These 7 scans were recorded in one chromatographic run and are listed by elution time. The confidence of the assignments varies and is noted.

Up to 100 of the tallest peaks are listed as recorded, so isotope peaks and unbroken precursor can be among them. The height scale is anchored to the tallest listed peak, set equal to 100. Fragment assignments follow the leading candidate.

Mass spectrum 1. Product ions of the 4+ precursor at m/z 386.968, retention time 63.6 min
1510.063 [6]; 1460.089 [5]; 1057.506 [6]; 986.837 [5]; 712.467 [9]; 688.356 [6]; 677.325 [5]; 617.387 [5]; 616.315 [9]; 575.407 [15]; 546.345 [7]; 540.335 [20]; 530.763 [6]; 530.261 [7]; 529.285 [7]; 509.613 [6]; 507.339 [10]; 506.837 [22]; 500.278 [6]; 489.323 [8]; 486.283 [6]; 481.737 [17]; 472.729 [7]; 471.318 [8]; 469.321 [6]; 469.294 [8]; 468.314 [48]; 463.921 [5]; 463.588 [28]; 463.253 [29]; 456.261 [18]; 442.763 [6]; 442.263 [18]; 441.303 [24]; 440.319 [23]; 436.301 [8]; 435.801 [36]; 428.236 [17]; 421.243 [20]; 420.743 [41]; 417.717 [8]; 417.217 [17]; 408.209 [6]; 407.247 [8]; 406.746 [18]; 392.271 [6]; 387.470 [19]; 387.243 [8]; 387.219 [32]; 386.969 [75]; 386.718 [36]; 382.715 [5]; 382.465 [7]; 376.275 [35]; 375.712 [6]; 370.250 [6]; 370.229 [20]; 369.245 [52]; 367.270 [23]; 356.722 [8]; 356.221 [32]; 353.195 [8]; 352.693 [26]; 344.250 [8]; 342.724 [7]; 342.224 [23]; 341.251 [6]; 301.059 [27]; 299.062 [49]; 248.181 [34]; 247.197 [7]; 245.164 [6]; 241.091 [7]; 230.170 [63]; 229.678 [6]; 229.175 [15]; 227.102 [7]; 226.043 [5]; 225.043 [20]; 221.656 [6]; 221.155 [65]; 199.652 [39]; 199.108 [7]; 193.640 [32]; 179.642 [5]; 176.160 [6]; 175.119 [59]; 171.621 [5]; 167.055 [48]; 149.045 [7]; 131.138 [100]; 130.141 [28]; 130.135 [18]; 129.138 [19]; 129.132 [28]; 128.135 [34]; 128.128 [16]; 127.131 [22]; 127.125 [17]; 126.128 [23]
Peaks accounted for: 175.119 -> y1 +R, 352.693 -> y6 2+, 417.217 -> y7 2+ +E, 481.737 -> y8 2+ +E, 530.261 -> y9 2+ +P, 193.640 -> b1 2+ +[+229.1629]-R, 356.221 -> b4 2+ +VPE, 420.743 -> b5 2+ +E, 456.261 -> b6 2+ +A, 428.236 -> y3-NH3, 529.285 -> y4-NH3, 616.315 -> y5-NH3, 408.209 -> y7-H2O 2+, 472.729 -> y8-H2O 2+, 468.314 -> b2-NH3, 382.465 -> precursor-NH3 4+, 386.718 -> precursor 4+, 230.170 -> cleaved tag, 126.128 -> tag reporter, 127.125 -> tag reporter, 127.131 -> tag reporter, 128.128 -> tag reporter, 128.135 -> tag reporter, 129.132 -> tag reporter, 129.138 -> tag reporter, 130.135 -> tag reporter, 130.141 -> tag reporter, 131.138 -> tag reporter, 353.195 -> y6 2+ 13C, 356.722 -> b4 2+ 13C, 382.715 -> precursor-NH3 4+ 13C, 386.969 -> precursor 4+ 13C, 387.219 -> precursor 4+ 13C2, 387.470 -> precursor 4+ 13C3, 417.717 -> y7 2+ 13C, 421.243 -> b5 2+ 13C, 469.321 -> b2-NH3 13C, 530.763 -> y9 2+ 13C
Peptide matches:
1) [+229.1629]-RVPEEASTNRR isolated at M+1 99%
Elemental formula: C60[13C]4H111N22[15N]O21 | Bond coverage: 7 of 10 | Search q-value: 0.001

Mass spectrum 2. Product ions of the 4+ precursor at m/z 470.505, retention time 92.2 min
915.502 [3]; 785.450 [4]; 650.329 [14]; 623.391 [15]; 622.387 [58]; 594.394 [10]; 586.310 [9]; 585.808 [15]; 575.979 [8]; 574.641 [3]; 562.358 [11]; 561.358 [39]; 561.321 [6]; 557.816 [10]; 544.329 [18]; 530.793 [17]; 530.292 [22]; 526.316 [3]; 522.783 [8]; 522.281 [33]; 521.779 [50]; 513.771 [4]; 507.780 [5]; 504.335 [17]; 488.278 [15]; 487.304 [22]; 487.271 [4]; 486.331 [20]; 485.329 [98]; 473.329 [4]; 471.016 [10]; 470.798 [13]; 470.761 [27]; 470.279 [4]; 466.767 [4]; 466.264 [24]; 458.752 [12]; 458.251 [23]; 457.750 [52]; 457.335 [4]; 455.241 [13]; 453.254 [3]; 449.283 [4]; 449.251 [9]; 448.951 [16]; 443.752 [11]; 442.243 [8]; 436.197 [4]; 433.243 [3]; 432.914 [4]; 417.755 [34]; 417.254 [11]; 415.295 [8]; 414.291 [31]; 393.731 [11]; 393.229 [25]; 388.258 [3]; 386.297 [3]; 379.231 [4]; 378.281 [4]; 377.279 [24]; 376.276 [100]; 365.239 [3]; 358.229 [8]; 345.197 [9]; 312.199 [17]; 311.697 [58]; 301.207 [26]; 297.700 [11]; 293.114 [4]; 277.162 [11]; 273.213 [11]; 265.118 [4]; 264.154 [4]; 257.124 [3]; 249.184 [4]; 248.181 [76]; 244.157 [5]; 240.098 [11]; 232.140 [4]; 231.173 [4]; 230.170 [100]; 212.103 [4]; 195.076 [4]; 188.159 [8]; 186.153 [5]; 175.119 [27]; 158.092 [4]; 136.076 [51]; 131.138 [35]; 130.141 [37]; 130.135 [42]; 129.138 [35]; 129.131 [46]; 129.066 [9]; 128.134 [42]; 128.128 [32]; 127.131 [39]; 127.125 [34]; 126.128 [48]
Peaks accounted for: 376.276 -> y1 +K[+229.1629], 504.335 -> y2 +Q, 561.358 -> y3 +G, 301.207 -> b1 +[+229.1629]-A, 414.291 -> b2 +I, 485.329 -> b3 +A, 622.387 -> b4 +H, 311.697 -> b4 2+, 785.450 -> b5 +Y, 393.229 -> b5 2+, 457.750 -> b6 2+ +E, 521.779 -> b7 2+ +Q, 585.808 -> b8 2+ +Q, 487.304 -> y2-NH3, 244.157 -> y2-NH3 2+, 544.329 -> y3-NH3, 273.213 -> a1, 386.297 -> a2, 457.335 -> a3, 594.394 -> a4, 257.124 -> int(QQ), 265.118 -> int(YE-CO), 293.114 -> int(YE), 136.076 -> Y immonium, 230.170 -> cleaved tag, 126.128 -> tag reporter, 127.125 -> tag reporter, 127.131 -> tag reporter, 128.128 -> tag reporter, 128.134 -> tag reporter, 129.131 -> tag reporter, 129.138 -> tag reporter, 130.135 -> tag reporter, 130.141 -> tag reporter, 131.138 -> tag reporter, 231.173 -> cleaved tag 13C, 312.199 -> b4 2+ 13C, 377.279 -> y1 13C, 378.281 -> y1 13C2, 393.731 -> b5 2+ 13C, 415.295 -> b2 13C, 458.251 -> b6 2+ 13C, 458.752 -> b6 2+ 13C2, 486.331 -> b3 13C, 522.281 -> b7 2+ 13C, 522.783 -> b7 2+ 13C2, 562.358 -> y3 13C, 586.310 -> b8 2+ 13C, 623.391 -> b4 13C
Peptide matches:
1) [+229.1629]-AIAHYEQQM[+15.9949]GQK[+229.1629] isolated at M+1 99%
Elemental formula: C76[13C]8H134N20[15N]2O24S | Bond coverage: 11 of 11 | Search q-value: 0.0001

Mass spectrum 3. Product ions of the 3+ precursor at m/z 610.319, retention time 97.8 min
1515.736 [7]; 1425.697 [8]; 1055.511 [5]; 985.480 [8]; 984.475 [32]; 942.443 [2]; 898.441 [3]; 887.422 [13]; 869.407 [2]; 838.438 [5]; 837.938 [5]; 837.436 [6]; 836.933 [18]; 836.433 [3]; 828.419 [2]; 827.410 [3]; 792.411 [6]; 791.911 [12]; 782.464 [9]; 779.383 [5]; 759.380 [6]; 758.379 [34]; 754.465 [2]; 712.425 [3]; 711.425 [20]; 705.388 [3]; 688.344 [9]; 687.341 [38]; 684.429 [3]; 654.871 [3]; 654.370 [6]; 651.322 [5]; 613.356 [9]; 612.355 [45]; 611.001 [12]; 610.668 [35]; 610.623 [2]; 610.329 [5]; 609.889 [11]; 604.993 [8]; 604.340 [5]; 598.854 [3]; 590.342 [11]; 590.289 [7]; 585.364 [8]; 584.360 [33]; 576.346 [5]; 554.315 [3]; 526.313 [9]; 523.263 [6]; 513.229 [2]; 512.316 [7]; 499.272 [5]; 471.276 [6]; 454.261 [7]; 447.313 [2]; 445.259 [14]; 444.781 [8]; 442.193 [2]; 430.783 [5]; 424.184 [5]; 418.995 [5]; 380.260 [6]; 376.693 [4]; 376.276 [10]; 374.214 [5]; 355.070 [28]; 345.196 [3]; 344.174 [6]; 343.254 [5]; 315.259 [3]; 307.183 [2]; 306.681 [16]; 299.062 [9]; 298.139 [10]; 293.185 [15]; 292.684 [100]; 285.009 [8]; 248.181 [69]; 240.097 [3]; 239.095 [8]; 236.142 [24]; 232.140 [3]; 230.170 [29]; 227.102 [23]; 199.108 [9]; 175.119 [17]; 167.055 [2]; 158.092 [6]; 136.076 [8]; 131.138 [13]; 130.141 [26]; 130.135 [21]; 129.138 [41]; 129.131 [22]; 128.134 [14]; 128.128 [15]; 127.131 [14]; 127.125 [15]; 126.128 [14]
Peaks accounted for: none
Peptide matches: no reliable match

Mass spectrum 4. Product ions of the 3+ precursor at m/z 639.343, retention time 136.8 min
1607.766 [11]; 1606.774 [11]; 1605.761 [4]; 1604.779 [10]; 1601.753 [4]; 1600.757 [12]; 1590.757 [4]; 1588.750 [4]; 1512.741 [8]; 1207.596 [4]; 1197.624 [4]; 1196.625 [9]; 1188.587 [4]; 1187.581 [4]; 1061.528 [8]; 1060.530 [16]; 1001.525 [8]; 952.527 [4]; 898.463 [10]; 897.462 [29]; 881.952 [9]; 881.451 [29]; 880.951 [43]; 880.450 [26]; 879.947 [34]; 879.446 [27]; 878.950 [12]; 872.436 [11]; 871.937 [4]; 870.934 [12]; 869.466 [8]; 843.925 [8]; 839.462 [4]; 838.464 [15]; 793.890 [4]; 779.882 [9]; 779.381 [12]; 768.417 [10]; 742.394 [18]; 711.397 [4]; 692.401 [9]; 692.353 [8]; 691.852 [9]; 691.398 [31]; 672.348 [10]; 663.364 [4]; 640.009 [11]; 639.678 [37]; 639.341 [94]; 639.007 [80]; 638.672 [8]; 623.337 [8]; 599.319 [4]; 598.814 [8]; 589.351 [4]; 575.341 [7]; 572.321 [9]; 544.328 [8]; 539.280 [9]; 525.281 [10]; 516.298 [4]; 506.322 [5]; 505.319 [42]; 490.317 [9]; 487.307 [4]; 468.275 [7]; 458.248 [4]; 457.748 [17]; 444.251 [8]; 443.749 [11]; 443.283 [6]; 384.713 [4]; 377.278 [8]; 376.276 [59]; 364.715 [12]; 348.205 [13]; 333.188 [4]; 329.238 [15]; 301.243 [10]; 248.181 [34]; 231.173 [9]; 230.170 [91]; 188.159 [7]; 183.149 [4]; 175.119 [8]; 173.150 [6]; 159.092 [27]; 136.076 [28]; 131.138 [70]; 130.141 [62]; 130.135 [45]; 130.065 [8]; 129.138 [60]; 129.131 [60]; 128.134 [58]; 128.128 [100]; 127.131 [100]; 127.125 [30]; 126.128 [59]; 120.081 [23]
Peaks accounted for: 376.276 -> y1 +K[+229.1629], 505.319 -> y2 +E, 691.398 -> y3 +W, 838.464 -> y4 +F, 1001.525 -> y5 +Y, 1187.581 -> y7 +GE, 672.348 -> y8 2+ +R, 793.890 -> y10 2+ +NE, 329.238 -> b1 +[+229.1629]-V, 443.283 -> b2 +N, 572.321 -> b3 +E, 364.715 -> b4 2+ +R, 457.748 -> b6 2+ +GE, 539.280 -> b7 2+ +Y, 487.307 -> y2-H2O, 711.397 -> b4-NH3, 768.417 -> b5-NH3, 384.713 -> b5-NH3 2+, 897.462 -> b6-NH3, 1060.530 -> b7-NH3, 1207.596 -> b8-NH3, 301.243 -> a1, 544.328 -> a3, 639.007 -> precursor 3+, 120.081 -> F immonium, 136.076 -> Y immonium, 159.092 -> W immonium, 230.170 -> cleaved tag, 126.128 -> tag reporter, 127.125 -> tag reporter, 127.131 -> tag reporter, 128.128 -> tag reporter, 128.134 -> tag reporter, 129.131 -> tag reporter, 129.138 -> tag reporter, 130.135 -> tag reporter, 130.141 -> tag reporter, 131.138 -> tag reporter, 231.173 -> cleaved tag 13C, 377.278 -> y1 13C, 458.248 -> b6 2+ 13C, 506.322 -> y2 13C, 639.341 -> precursor 3+ 13C, 639.678 -> precursor 3+ 13C2, 640.009 -> precursor 3+ 13C3, 692.401 -> y3 13C, 839.462 -> y4 13C, 898.463 -> b6-NH3 13C, 1061.528 -> b7-NH3 13C, 1188.587 -> y7 13C
Peptide matches:
1) [+229.1629]-VNERGEYFWEK[+229.1629] isolated at M+1 99%
Elemental formula: C83[13C]8H133N19[15N]2O24 | Bond coverage: 9 of 10 | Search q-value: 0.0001

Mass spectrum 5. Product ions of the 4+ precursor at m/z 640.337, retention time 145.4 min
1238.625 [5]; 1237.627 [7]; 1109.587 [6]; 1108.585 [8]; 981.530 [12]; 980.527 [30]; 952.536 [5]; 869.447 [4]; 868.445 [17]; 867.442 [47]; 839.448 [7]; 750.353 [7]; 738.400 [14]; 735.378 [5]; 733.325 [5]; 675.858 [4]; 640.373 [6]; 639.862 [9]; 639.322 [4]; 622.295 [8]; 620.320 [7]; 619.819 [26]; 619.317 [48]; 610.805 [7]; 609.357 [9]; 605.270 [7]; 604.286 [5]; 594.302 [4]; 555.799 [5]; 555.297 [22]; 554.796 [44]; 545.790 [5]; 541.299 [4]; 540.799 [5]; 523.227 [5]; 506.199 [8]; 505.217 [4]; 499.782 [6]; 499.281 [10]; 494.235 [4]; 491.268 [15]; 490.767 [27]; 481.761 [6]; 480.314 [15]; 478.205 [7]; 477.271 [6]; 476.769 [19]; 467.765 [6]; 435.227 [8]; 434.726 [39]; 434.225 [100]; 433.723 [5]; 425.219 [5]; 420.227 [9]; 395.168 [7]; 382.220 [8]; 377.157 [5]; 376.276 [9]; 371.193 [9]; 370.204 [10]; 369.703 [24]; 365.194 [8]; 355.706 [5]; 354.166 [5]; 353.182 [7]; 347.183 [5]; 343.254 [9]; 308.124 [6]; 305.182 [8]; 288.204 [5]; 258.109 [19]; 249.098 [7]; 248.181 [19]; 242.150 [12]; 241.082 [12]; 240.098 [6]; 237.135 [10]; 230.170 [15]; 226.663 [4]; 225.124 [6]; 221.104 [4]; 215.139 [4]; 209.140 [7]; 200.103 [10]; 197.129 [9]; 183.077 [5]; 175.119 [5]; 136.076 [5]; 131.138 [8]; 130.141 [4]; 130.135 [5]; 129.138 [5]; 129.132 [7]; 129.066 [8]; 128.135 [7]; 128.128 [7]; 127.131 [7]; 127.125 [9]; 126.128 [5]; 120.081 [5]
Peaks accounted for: 343.254 -> b1 +[+229.1629]-L, 480.314 -> b2 +H, 609.357 -> b3 +E, 305.182 -> b3 2+, 738.400 -> b4 +E, 369.703 -> b4 2+, 867.442 -> b5 +E, 434.225 -> b5 2+, 980.527 -> b6 +I, 490.767 -> b6 2+, 1108.585 -> b7 +Q, 554.796 -> b7 2+, 1237.627 -> b8 +E, 619.317 -> b8 2+, 675.858 -> b9 2+ +L, 129.066 -> y1-H2O, 365.194 -> y3-H2O, 494.235 -> y4-NH3, 622.295 -> y5-H2O, 750.353 -> y6-H2O, 425.219 -> b5-H2O 2+, 481.761 -> b6-H2O 2+, 545.790 -> b7-H2O 2+, 610.805 -> b8-NH3 2+, 839.448 -> a5, 952.536 -> a6, 200.103 -> int(QA), 209.140 -> int(HV-CO), 237.135 -> int(HV), 240.098 -> int(QE-H2O), 242.150 -> int(IQ), 258.109 -> int(QE), 353.182 -> int(EIQ-H2O), 371.193 -> int(EIQ), 377.157 -> int(EQH-H2O), 395.168 -> int(EQH), 523.227 -> int(QEQH), 230.170 -> cleaved tag, 126.128 -> tag reporter, 127.125 -> tag reporter, 127.131 -> tag reporter, 128.128 -> tag reporter, 128.135 -> tag reporter, 129.132 -> tag reporter, 129.138 -> tag reporter, 130.135 -> tag reporter, 130.141 -> tag reporter, 131.138 -> tag reporter, 370.204 -> b4 2+ 13C, 434.726 -> b5 2+ 13C, 435.227 -> b5 2+ 13C2, 491.268 -> b6 2+ 13C, 555.297 -> b7 2+ 13C, 555.799 -> b7 2+ 13C2, 619.819 -> b8 2+ 13C, 620.320 -> b8 2+ 13C2, 868.445 -> b5 13C, 869.447 -> b5 13C2, 981.530 -> b6 13C, 1109.587 -> b7 13C, 1238.625 -> b8 13C
Peptide matches:
1) [+229.1629]-LHEEEIQELQAQIQEQHVQ 90%
Elemental formula: C107[13C]4H177N30[15N]O38 | Bond coverage: 9 of 18 | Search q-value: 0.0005

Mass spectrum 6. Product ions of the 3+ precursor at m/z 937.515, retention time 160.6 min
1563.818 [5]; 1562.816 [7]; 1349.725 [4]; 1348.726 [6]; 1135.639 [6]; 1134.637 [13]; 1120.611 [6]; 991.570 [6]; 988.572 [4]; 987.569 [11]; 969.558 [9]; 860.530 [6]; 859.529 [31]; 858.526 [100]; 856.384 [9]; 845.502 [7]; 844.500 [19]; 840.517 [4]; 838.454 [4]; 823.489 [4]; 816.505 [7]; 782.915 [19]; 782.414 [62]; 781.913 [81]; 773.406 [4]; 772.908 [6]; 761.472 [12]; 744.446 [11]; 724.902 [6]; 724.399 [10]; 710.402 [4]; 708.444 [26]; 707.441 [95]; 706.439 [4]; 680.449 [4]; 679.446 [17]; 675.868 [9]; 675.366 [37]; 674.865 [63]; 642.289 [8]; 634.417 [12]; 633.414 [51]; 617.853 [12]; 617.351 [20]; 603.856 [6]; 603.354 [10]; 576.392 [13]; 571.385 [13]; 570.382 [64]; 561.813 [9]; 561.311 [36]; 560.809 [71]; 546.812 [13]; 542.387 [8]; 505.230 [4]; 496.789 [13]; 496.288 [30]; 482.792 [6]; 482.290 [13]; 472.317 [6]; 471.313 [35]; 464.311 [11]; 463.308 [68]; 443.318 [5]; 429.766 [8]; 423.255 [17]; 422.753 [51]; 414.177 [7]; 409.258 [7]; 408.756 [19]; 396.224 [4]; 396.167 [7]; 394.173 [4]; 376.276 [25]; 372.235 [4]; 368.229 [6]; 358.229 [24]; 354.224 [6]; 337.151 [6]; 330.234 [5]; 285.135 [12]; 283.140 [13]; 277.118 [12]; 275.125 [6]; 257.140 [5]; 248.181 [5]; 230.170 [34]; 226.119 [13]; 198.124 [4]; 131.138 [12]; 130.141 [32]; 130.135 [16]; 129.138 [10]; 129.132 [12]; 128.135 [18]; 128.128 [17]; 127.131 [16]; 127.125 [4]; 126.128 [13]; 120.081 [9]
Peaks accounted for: 376.276 -> y1 +K[+229.1629], 463.308 -> y2 +S, 576.392 -> y3 +I, 633.414 -> y4 +G, 761.472 -> y5 +Q, 858.526 -> y6 +P, 429.766 -> y6 2+, 987.569 -> y7 +E, 1134.637 -> y8 +F, 358.229 -> b1 +[+229.1629]-Q, 471.313 -> b2 +L, 570.382 -> b3 +V, 707.441 -> b4 +H, 354.224 -> b4 2+, 844.500 -> b5 +H, 422.753 -> b5 2+, 991.570 -> b6 +F, 496.288 -> b6 2+, 1120.611 -> b7 +E, 560.809 -> b7 2+, 617.351 -> b8 2+ +I, 1348.726 -> b9 +D, 674.865 -> b9 2+, 724.399 -> b10 2+ +V, 1562.816 -> b11 +D, 781.913 -> b11 2+, 838.454 -> b12 2+ +I, 744.446 -> y5-NH3, 372.235 -> y5-H2O 2+, 840.517 -> y6-H2O, 969.558 -> y7-H2O, 772.908 -> b11-H2O 2+, 330.234 -> a1, 443.318 -> a2, 542.387 -> a3, 679.446 -> a4, 816.505 -> a5, 198.124 -> int(PQ-CO), 226.119 -> int(PQ), 257.140 -> int(HF-CO), 275.125 -> int(HH), 277.118 -> int(FE), 283.140 -> int(PQG), 285.135 -> int(HF), 396.167 -> int(HFE-H2O), 396.224 -> int(PQGI), 414.177 -> int(HFE), 505.230 -> int(FEID), 120.081 -> F immonium, 230.170 -> cleaved tag, 126.128 -> tag reporter, 127.125 -> tag reporter, 127.131 -> tag reporter, 128.128 -> tag reporter, 128.135 -> tag reporter, 129.132 -> tag reporter, 129.138 -> tag reporter, 130.135 -> tag reporter, 130.141 -> tag reporter, 131.138 -> tag reporter, 423.255 -> b5 2+ 13C, 464.311 -> y2 13C, 472.317 -> b2 13C, 496.789 -> b6 2+ 13C, 561.311 -> b7 2+ 13C, 561.813 -> b7 2+ 13C2, 571.385 -> b3 13C, 617.853 -> b8 2+ 13C, 634.417 -> y4 13C, 675.366 -> b9 2+ 13C, 675.868 -> b9 2+ 13C2, 680.449 -> a4 13C, 708.444 -> b4 13C, 724.902 -> b10 2+ 13C, 773.406 -> b11-H2O 2+ 13C, 782.414 -> b11 2+ 13C, 782.915 -> b11 2+ 13C2, 845.502 -> b5 13C, 859.529 -> y6 13C, 860.530 -> y6 13C2, 988.572 -> y7 13C, 1135.639 -> y8 13C, 1349.725 -> b9 13C, 1563.818 -> b11 13C
Peptide matches:
1) [+229.1629]-QLVHHFEIDVDIFEPQGISK[+229.1629] isolated at M+1 99%
Elemental formula: C124[13C]8H203N29[15N]2O36 | Bond coverage: 19 of 19 | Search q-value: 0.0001

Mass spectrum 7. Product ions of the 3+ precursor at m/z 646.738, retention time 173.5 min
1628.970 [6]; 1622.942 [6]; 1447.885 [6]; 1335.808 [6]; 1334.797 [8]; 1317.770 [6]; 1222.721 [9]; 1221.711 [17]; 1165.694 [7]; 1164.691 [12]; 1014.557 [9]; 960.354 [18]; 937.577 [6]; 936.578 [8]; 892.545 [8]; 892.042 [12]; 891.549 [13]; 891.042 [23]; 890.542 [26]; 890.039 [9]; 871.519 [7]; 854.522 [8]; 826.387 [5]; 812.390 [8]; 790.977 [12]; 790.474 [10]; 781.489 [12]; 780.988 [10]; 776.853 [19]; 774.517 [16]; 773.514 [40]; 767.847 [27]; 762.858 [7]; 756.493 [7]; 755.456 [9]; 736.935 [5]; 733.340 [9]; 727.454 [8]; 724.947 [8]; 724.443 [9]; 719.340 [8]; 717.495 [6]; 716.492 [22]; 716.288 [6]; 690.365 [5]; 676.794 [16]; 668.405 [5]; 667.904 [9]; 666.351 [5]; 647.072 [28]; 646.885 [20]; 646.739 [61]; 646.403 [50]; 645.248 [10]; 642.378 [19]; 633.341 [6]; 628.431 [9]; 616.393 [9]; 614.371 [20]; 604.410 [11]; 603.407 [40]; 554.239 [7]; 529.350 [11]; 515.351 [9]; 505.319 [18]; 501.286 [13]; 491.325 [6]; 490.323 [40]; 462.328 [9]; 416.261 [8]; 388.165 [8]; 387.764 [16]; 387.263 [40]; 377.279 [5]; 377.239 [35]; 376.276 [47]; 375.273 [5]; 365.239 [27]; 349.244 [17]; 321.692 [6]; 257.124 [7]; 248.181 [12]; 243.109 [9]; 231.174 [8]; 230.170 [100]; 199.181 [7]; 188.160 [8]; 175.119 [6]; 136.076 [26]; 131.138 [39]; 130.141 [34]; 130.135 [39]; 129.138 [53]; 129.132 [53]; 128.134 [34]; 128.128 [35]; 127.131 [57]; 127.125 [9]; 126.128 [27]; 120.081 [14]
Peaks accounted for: 376.276 -> y1 +K[+229.1629], 387.263 -> y4 2+ +QLR, 1221.711 -> y8, 1334.797 -> y9 +L, 667.904 -> y9 2+, 1447.885 -> y10 +L, 724.443 -> y10 2+, 780.988 -> y11 2+ +I, 377.239 -> b1 +[+229.1629]-F, 490.323 -> b2 +I, 603.407 -> b3 +L, 716.492 -> b4 +L, 773.514 -> b5 +G, 936.578 -> b6 +Y, 1164.691 -> b8 +LD, 515.351 -> y2-NH3, 628.431 -> y3-NH3, 756.493 -> y4-NH3, 871.519 -> y5-NH3, 1317.770 -> y9-NH3, 349.244 -> a1, 462.328 -> a2, 646.403 -> precursor 3+, 120.081 -> F immonium, 136.076 -> Y immonium, 230.170 -> cleaved tag, 126.128 -> tag reporter, 127.125 -> tag reporter, 127.131 -> tag reporter, 128.128 -> tag reporter, 128.134 -> tag reporter, 129.132 -> tag reporter, 129.138 -> tag reporter, 130.135 -> tag reporter, 130.141 -> tag reporter, 131.138 -> tag reporter, 231.174 -> cleaved tag 13C, 377.279 -> y1 13C, 387.764 -> y4 2+ 13C, 491.325 -> b2 13C, 604.410 -> b3 13C, 646.739 -> precursor 3+ 13C, 647.072 -> precursor 3+ 13C2, 668.405 -> y9 2+ 13C, 717.495 -> b4 13C, 724.947 -> y10 2+ 13C, 774.517 -> b5 13C, 781.489 -> y11 2+ 13C, 937.577 -> b6 13C, 1165.694 -> b8 13C, 1222.721 -> y8 13C, 1335.808 -> y9 13C
Peptide matches:
1) [+229.1629]-FILLGYLDQLRK[+229.1629] isolated at M+1 99%
Elemental formula: C87[13C]8H155N19[15N]2O21 | Bond coverage: 8 of 11 | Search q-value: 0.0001

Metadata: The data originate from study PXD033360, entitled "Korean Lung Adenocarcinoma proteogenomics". The origin of the sample is Homo sapiens. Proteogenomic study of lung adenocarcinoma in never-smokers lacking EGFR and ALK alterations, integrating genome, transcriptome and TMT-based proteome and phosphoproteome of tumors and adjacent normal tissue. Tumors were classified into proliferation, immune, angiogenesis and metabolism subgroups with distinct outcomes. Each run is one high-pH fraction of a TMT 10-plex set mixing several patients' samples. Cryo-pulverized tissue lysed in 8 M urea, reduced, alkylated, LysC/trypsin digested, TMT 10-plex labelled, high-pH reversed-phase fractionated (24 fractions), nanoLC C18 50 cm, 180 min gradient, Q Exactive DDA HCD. Experimental condition: material: lung tissue; clinical group: never-smoker lung adenocarcinoma without EGFR or ALK alteration; extract: tryptic peptides, high-pH reversed-phase fraction, global proteome; fraction: 20. For digestion, trypsin was used. Tandem mass spectra were obtained on Q Exactive by means of HCD fragmentation.